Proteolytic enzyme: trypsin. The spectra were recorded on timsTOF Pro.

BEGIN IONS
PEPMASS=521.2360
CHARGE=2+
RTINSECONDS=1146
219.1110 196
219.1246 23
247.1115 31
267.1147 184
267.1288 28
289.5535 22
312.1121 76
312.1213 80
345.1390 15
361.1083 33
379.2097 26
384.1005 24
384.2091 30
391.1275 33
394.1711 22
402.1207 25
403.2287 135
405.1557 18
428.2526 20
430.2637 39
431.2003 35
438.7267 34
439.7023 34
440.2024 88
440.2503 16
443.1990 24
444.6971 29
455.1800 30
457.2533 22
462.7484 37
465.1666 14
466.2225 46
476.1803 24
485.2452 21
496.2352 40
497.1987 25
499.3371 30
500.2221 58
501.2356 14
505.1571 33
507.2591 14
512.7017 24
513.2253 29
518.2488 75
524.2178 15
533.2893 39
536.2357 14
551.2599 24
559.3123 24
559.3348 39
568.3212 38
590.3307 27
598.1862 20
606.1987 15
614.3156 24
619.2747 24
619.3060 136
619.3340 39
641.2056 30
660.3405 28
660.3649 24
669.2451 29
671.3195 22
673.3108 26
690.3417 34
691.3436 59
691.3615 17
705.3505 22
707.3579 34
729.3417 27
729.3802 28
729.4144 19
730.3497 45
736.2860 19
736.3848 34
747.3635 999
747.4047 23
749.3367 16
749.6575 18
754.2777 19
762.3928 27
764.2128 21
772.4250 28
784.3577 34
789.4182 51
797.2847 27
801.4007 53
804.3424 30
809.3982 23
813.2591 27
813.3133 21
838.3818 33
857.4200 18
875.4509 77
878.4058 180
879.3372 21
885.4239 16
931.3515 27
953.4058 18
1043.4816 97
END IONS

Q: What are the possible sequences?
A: YMGATDVER 99%

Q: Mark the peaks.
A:
m/z 267.1147: a2
m/z 345.1390: int GATD
m/z 403.2287: y3
m/z 405.1557: b4-H2O
m/z 439.7023: y8^2
m/z 501.2356: y4-NH3
m/z 524.2178: b5
m/z 619.3060: y5
m/z 673.3108: y6-NH3
m/z 690.3417: y6
m/z 747.3635: y7
m/z 878.4058: y8

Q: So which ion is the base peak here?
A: The ion at m/z 747.3635 is y7, corresponding to the last 7 residues (GATDVER), charge 1+.

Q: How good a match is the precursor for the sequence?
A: The m/z should be 521.2371 in theory, so the error is -2.2 ppm.